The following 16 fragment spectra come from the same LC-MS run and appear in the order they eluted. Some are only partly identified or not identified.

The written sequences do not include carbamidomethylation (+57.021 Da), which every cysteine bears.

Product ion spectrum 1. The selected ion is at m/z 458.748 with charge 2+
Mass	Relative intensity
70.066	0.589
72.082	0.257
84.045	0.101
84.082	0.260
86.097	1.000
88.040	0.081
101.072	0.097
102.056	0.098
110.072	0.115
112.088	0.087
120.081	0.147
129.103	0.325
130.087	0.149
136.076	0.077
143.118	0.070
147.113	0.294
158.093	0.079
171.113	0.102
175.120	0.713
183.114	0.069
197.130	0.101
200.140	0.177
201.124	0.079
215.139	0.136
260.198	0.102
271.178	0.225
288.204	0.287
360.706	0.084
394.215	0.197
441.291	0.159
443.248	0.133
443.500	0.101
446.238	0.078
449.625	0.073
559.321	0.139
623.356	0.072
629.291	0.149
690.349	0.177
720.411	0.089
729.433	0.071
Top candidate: RDIEDLR (0.45)
Peak assignments: y_1 +R 175.120 | y_2 +L 288.204 | b_5 629.291 | y_1-NH3 158.093 | y_2-NH3 271.178 | immonium E-H2O 84.045 | immonium L/I 86.097 | immonium D 88.040 | immonium E 102.056 | immonium R-NH3 112.088

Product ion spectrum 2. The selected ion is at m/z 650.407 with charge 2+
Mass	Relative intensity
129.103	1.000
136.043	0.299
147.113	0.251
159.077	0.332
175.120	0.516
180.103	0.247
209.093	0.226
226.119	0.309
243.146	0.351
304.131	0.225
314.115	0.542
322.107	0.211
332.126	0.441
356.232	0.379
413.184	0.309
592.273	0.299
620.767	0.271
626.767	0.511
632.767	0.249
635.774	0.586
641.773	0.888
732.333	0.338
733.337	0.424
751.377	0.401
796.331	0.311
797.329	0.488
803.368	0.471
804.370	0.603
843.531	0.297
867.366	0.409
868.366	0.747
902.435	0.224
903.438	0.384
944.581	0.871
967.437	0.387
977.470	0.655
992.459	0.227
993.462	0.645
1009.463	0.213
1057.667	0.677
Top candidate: NKLTGEVVALKK (0.90)
Peak assignments: y_1 +K 147.113 | y_8 843.531 | y_9 +T 944.581 | y_10 +L 1057.667 | b_2 +NK 243.146 | b_3 +L 356.232 | y_1-H2O 129.103 | b_2-NH3 226.119

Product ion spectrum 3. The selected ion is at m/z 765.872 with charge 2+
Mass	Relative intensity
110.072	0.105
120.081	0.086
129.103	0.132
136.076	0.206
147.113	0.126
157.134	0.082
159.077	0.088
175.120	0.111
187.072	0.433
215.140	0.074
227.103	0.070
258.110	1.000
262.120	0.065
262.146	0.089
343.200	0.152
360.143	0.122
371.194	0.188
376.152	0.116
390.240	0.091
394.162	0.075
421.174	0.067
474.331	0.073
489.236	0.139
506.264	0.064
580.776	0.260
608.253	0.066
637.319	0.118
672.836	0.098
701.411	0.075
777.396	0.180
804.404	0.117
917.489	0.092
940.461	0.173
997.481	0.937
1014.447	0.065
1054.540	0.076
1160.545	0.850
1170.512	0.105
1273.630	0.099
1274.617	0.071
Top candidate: GEALYGYCNLKDK (0.99)
Peak assignments: y_1 +K 147.113 | y_3 +KD 390.240 | y_6 +CNL 777.396 | y_7 +Y 940.461 | y_8 +G 997.481 | y_9 +Y 1160.545 | y_9(2+) 580.776 | y_10 +L 1273.630 | y_10(2+) 637.319 | y_11(2+) +A 672.836 | b_2 +GE 187.072 | b_3 +A 258.110 | b_4 +L 371.194 | y_1-H2O 129.103 | a_2 159.077 | a_4 343.200 | immonium Y 136.076

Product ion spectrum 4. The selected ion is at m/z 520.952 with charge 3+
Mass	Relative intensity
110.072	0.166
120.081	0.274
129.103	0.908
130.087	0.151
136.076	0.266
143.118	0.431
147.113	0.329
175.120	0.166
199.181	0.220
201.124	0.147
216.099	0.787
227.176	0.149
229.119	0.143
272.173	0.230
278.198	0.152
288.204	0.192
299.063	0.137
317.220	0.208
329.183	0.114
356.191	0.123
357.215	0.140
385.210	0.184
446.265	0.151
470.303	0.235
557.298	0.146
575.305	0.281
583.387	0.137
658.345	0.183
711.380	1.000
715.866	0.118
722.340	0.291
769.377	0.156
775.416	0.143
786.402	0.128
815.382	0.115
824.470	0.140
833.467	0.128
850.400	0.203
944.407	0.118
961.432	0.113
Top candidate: IKDLLQQM(+15.99)EEGLK (0.99)
Peak assignments: y_1 +K 147.113 | y_3 +GL 317.220 | y_4 +E 446.265 | y_5 +E 575.305 | y_6 +M(+15.99) 722.340 | y_7 +Q 850.400 | b_3 +IKD 357.215 | b_4 +L 470.303 | b_5 +L 583.387 | y_1-H2O 129.103 | y_1-NH3 130.087 | y_5-H2O 557.298 | y_6-CH4SO 658.345 | y_7-CH4SO 786.402 | y_8-NH3 961.432 | y_12-NH3(2+) 715.866

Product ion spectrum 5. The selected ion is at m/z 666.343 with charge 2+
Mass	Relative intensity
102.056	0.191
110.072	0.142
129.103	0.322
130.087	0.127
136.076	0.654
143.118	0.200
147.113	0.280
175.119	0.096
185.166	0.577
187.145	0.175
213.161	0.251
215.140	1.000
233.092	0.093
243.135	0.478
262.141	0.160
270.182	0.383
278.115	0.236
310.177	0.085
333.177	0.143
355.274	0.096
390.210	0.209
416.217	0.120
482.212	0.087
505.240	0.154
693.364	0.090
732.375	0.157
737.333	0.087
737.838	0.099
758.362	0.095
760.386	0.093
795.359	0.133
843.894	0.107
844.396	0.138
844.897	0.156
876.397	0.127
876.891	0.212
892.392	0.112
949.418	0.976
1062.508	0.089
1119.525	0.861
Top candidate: VIGIGCNLDSQR (0.99)
Peak assignments: y_1 +R 175.119 | y_3 +SQ 390.210 | y_4 +D 505.240 | y_6 +NL 732.375 | y_7 +C 892.392 | y_8 +G 949.418 | y_9 +I 1062.508 | y_10 +G 1119.525 | b_2 +VI 213.161 | b_3 +G 270.182 | a_2 185.166

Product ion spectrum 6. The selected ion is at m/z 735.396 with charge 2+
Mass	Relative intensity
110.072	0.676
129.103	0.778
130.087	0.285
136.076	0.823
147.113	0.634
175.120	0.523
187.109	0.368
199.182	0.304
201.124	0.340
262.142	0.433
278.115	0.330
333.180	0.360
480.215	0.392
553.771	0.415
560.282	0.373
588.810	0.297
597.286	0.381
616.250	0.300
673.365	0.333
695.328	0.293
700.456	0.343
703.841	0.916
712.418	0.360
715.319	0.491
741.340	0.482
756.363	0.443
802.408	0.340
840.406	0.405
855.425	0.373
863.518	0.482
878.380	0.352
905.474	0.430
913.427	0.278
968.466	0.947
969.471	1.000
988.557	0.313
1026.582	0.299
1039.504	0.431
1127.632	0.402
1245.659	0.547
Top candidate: DVQTYYGQVLKR (0.90)
Peak assignments: y_1 +R 175.120 | y_6 700.456 | y_7 +Y 863.518 | y_8 +Y 1026.582 | y_9 +T 1127.632 | a_2 187.109 | immonium Y 136.076

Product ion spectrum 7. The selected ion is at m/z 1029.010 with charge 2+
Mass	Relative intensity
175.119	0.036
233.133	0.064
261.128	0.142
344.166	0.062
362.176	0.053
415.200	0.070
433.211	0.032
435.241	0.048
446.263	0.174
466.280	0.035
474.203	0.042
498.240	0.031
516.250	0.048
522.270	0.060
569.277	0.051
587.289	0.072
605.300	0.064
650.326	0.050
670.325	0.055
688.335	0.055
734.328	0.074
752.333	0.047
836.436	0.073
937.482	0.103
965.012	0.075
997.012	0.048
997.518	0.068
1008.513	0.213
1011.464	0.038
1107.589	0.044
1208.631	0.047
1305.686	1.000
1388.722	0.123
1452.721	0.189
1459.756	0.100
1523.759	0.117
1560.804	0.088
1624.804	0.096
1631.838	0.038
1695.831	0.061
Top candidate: M(+15.99)LTATAM(+15.99)PTVATSVQSPYR (0.99)
Peak assignments: y_1 +R 175.119 | y_3 +PY 435.241 | y_4 +S 522.270 | y_5 +Q 650.326 | y_7 +SV 836.436 | y_8 +T 937.482 | y_9 +A 1008.513 | y_10 +V 1107.589 | y_11 +T 1208.631 | y_12 +P 1305.686 | y_13 +M(+15.99) 1452.721 | y_14 +A 1523.759 | y_15 +T 1624.804 | y_16 +A 1695.831 | b_2 +M(+15.99)L 261.128 | b_3 +T 362.176 | b_4 +A 433.211 | b_6 +TA 605.300 | b_7 +M(+15.99) 752.333 | y_13-CH4SO 1388.722 | y_14-CH4SO 1459.756 | y_15-CH4SO 1560.804 | y_16-CH4SO 1631.838 | b_3-H2O 344.166 | b_4-H2O 415.200 | b_5-H2O 516.250 | b_6-H2O 587.289 | b_7-CH4SO 688.335 | b_7-H2O 734.328 | a_2 233.133 | parent-CH4SO(2+) 997.012 | parent-CH4SO(2+) M+1 997.518

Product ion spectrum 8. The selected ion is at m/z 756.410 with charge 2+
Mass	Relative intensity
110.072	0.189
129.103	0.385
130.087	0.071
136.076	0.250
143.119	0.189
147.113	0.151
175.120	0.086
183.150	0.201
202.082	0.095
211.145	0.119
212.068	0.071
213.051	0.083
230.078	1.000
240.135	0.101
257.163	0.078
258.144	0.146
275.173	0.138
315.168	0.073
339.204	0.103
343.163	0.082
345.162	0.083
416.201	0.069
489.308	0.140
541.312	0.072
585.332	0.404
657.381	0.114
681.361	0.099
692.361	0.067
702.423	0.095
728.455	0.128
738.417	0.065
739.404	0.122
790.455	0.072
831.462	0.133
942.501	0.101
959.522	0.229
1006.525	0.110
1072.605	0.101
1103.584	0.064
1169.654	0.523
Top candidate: DNLPLQENVTIQK (0.99)
Peak assignments: y_1 +K 147.113 | y_2 +Q 275.173 | y_4 +TI 489.308 | y_6 +NV 702.423 | y_7 +E 831.462 | y_8 +Q 959.522 | y_9 +L 1072.605 | y_10 +P 1169.654 | y_10(2+) 585.332 | b_2 +DN 230.078 | b_3 +L 343.163 | b_6 +PLQ 681.361 | y_1-H2O 129.103 | y_1-NH3 130.087 | y_2-H2O 257.163 | y_2-NH3 258.144 | y_8-NH3 942.501 | b_2-H2O 212.068 | b_2-NH3 213.051 | a_2 202.082 | a_3 315.168 | internal LP-CO 183.150 | internal LP 211.145 | internal PLQ 339.204

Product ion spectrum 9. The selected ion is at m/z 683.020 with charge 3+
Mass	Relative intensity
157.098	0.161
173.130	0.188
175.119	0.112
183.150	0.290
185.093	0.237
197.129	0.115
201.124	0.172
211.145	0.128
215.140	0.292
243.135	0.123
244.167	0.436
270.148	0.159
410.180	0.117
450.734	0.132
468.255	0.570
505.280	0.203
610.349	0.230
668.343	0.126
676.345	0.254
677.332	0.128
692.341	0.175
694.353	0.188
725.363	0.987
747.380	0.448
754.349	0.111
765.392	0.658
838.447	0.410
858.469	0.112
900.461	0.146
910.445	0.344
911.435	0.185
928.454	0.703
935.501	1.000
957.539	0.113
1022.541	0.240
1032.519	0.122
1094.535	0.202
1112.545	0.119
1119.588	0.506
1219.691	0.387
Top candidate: EIISHNAYPSPLGYGGFPK (0.99)
Peak assignments: y_2 +PK 244.167 | y_5 +GGF 505.280 | y_6 +Y 668.343 | y_7 +G 725.363 | y_8 +L 838.447 | y_9 +P 935.501 | y_9(2+) 468.255 | y_10 +S 1022.541 | y_11 +P 1119.588 | b_2 +EI 243.135 | b_6 694.353 | b_7 +A 765.392 | b_8 +Y 928.454 | b_10 +PS 1112.545 | b_6-H2O 676.345 | b_7-H2O 747.380 | b_8-H2O 910.445 | b_8-NH3 911.435 | b_10-H2O 1094.535 | a_2 215.140 | a_8 900.461 | internal PS-CO 157.098 | internal IS-CO 173.130 | internal PL-CO 183.150 | internal PS 185.093 | internal IS 201.124 | internal PL 211.145 | internal SHNA 410.180

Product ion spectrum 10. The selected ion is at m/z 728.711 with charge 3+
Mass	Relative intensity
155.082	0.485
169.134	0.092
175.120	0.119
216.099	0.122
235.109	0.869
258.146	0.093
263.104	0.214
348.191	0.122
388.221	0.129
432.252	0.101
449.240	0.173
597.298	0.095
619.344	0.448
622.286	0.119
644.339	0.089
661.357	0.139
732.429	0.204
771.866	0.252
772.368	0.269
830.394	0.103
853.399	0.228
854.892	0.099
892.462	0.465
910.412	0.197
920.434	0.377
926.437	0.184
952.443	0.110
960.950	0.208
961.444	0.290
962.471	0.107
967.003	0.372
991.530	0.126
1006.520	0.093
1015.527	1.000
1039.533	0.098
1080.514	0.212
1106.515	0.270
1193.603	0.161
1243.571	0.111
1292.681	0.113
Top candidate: GPPPARPEYDLVCIGLTGSGK (0.90)
Peak assignments: y_4 348.191 | y_5 +T 449.240 | y_7 +GL 619.344 | y_8 +I 732.429 | y_9 +C 892.462 | y_10 +V 991.530 | y_18(2+) 967.003 | y_19(2+) +P 1015.527 | b_2 +GP 155.082 | b_10 1080.514 | b_11 +L 1193.603 | b_11(2+) 597.298 | b_12 +V 1292.681 | y_19-H2O(2+) 1006.520

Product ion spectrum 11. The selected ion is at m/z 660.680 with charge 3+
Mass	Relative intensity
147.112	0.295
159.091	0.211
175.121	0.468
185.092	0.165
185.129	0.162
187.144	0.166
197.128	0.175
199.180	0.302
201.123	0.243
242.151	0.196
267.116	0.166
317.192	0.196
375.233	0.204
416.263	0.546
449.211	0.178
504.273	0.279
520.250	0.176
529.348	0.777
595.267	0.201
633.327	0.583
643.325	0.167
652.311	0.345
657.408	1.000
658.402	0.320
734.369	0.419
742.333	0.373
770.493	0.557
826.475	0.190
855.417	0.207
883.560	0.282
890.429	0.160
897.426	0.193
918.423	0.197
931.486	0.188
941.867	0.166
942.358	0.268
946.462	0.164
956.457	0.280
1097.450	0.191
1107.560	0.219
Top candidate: TTM(+15.99)AGLTM(+15.99)EELIQLVAAR (0.90)
Peak assignments: y_1 +R 175.121 | y_3 +AA 317.192 | y_4 +V 416.263 | y_5 +L 529.348 | y_6 +Q 657.408 | y_7 +I 770.493 | b_10 1097.450 | y_17-NH3(2+) 931.486 | b_2-H2O 185.092 | internal AGL 242.151

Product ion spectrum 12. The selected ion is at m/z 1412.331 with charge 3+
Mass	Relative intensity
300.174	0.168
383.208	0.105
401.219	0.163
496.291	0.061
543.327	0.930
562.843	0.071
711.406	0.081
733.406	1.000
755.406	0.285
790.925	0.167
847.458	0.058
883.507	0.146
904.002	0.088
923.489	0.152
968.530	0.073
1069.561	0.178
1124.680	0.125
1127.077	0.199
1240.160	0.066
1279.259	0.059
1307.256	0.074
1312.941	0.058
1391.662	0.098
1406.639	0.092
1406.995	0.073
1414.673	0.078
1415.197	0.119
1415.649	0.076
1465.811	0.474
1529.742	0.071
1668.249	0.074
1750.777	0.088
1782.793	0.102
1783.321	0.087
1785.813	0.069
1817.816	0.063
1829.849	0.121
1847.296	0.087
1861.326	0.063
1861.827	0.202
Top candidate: LWTLSANDM(+15.99)EDDSM(+15.99)DLIDSDELLDPEDLKKPDPASLR (0.99)
Peak assignments: y_5 543.327 | y_7 +PD 755.406 | y_8 +K 883.507 | y_10 +LK 1124.680 | y_10(2+) 562.843 | y_13 +PED 1465.811 | y_13(2+) 733.406 | y_14(2+) +D 790.925 | y_15(2+) +L 847.458 | y_16(2+) +L 904.002 | y_17(2+) +E 968.530 | y_19(2+) +SD 1069.561 | y_20(2+) +D 1127.077 | y_22(2+) +LI 1240.160 | y_25(2+) +SM(+15.99)D 1414.673 | y_27(2+) +DD 1529.742 | y_32(2+) 1817.816 | y_33(2+) +S 1861.326 | b_2 +LW 300.174 | b_3 +T 401.219 | y_32-CH4SO(2+) 1785.813 | b_3-H2O 383.208 | b_4-H2O 496.291 | b_29-NH3(2+) 1668.249 | parent-NH3(3+) 1406.639 | internal PEDLKK 711.406 | y_33(2+) M+1 1861.827

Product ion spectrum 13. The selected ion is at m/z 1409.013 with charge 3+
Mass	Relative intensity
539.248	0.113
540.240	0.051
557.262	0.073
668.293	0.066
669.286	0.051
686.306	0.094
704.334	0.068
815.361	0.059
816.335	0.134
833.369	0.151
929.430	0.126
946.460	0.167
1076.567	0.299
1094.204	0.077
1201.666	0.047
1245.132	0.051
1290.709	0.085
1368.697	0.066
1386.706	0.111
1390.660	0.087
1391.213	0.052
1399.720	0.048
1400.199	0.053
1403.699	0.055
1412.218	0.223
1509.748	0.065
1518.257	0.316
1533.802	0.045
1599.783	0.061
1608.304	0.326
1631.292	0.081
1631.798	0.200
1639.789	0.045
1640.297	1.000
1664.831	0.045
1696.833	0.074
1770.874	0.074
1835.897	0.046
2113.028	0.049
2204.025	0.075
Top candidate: ELENAEFIPM(+15.99)PDSPSPLSAAFSESEKDTLPYEELQGLK (0.90)
Peak assignments: y_9 1076.567 | y_11 +TL 1290.709 | y_18 2113.028 | y_25(2+) 1368.697 | y_26(2+) +S 1412.218 | y_28(2+) +PD 1518.257 | y_30(2+) +PM(+15.99) 1640.297 | y_31(2+) +I 1696.833 | b_5 557.262 | b_6 +E 686.306 | b_7 +F 833.369 | b_8 +I 946.460 | y_26-NH3(2+) 1403.699 | y_28-NH3(2+) 1509.748 | y_30-CH4SO(2+) 1608.304 | y_30-H2O(2+) 1631.292 | y_30-NH3(2+) 1631.798 | b_5-H2O 539.248 | b_5-NH3 540.240 | b_6-H2O 668.293 | b_6-NH3 669.286 | b_7-H2O 815.361 | b_8-NH3 929.430

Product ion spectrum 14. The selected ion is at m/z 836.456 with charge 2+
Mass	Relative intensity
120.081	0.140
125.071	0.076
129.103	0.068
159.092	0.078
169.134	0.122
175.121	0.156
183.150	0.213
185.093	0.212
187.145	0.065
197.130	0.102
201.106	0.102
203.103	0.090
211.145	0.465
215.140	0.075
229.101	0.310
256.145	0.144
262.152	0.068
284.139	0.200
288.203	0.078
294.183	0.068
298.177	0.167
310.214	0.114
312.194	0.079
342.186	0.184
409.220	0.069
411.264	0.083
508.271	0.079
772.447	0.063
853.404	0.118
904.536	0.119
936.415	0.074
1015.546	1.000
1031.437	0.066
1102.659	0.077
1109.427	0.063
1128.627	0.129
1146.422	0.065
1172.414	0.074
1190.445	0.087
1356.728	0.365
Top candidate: TTLPMLPWLMAEIR (0.90)
Peak assignments: y_1 +R 175.121 | y_2 +I 288.203 | y_8 1015.546 | y_8(2+) 508.271 | y_9 +L 1128.627 | y_11 +PM 1356.728 | b_2 +TT 203.103 | b_2-H2O 185.093 | b_3-H2O 298.177 | internal TLP-H2O 294.183 | internal TLP 312.194 | internal LPM 342.186 | immonium W 159.092

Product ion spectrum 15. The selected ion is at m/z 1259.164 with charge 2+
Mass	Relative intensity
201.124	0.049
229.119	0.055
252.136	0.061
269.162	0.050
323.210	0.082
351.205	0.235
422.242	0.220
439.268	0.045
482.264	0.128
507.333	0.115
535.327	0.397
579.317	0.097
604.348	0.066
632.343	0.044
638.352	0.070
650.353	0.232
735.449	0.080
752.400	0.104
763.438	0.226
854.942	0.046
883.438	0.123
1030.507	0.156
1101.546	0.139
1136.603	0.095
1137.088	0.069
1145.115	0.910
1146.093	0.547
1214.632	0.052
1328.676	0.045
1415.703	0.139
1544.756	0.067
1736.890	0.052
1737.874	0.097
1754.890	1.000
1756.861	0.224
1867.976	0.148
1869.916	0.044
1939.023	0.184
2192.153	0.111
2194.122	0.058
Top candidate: DLPPGVALPLESNLAFMNGVSFTK (0.99)
Peak assignments: y_4 482.264 | y_6 +GV 638.352 | y_7 +N 752.400 | y_8 +M 883.438 | y_9 +F 1030.507 | y_10 +A 1101.546 | y_11 +L 1214.632 | y_12 +N 1328.676 | y_13 +S 1415.703 | y_14 +E 1544.756 | y_16 +PL 1754.890 | y_17 +L 1867.976 | y_18 +A 1939.023 | y_21 +PGV 2192.153 | y_22(2+) +P 1145.115 | b_2 +DL 229.119 | b_6 579.317 | b_7 +A 650.353 | b_8 +L 763.438 | y_16-H2O 1736.890 | y_16-NH3 1737.874 | y_22-NH3(2+) 1136.603 | b_7-H2O 632.343 | a_2 201.124 | a_8 735.449 | internal PPG 252.136 | internal PPGV 351.205 | internal PPGVA 422.242 | internal PPGVAL 535.327

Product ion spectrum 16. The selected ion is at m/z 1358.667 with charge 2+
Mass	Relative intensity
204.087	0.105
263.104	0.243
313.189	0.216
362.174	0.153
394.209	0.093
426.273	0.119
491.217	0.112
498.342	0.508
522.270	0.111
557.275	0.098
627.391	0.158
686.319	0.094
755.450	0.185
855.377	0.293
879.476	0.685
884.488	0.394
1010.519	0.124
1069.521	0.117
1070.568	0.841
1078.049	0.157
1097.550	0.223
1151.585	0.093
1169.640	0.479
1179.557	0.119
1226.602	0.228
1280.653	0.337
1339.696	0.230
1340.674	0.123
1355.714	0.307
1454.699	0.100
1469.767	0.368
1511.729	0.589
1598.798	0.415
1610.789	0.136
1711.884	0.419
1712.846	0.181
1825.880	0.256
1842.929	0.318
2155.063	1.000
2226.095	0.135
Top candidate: DFVEAPSQMLENWVWEQEPLLR (0.99)
Peak assignments: y_4 498.342 | y_5 +E 627.391 | y_6 +Q 755.450 | y_7 +E 884.488 | y_8 +W 1070.568 | y_9 +V 1169.640 | y_10 +W 1355.714 | y_11 +N 1469.767 | y_12 +E 1598.798 | y_13 +L 1711.884 | y_14 +M 1842.929 | y_17 +PSQ 2155.063 | y_17(2+) 1078.049 | y_18 +A 2226.095 | b_2 +DF 263.104 | b_3 +V 362.174 | b_4 +E 491.217 | y_14-NH3 1825.880 | y_17-NH3(2+) 1069.521 | internal PSQML 557.275 | internal PSQMLE 686.319

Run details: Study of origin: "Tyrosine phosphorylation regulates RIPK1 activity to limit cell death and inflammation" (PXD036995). The sample under study is from Homo sapiens. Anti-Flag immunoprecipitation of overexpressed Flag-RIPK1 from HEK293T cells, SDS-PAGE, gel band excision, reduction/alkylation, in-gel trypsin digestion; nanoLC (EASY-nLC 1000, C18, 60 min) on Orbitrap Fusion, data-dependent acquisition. The digest was prepared with trypsin. Instrument used: Orbitrap Fusion. Fragmentation used: HCD.